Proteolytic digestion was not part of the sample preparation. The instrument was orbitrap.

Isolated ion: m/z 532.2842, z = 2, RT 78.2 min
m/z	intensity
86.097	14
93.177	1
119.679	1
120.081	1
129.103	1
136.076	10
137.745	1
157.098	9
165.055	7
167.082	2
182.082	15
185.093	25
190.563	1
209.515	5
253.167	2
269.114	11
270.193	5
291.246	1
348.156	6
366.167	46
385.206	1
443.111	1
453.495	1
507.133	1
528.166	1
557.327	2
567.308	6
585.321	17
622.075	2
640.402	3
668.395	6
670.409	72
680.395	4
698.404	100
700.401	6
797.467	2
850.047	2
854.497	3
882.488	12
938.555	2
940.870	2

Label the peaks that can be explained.
182.082 is y(1); 269.114 is y(2); 366.167 is y(3); 270.193 is b(2); 585.321 is b(5); 698.404 is b(6); 882.488 is b(8); 348.156 is y(3)-H2O; 253.167 is b(2)-NH3; 567.308 is b(5)-H2O; 680.395 is b(6)-H2O; 557.327 is a(5); 670.409 is a(6); 854.497 is a(8); 157.098 is internal PS-CO; 167.082 is internal PS-H2O; 185.093 is internal PS; 385.206 is internal RMP; 86.097 is imm. L/I; 136.076 is imm. Y

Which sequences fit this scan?
IRMPSLPSY [very strong, 99%]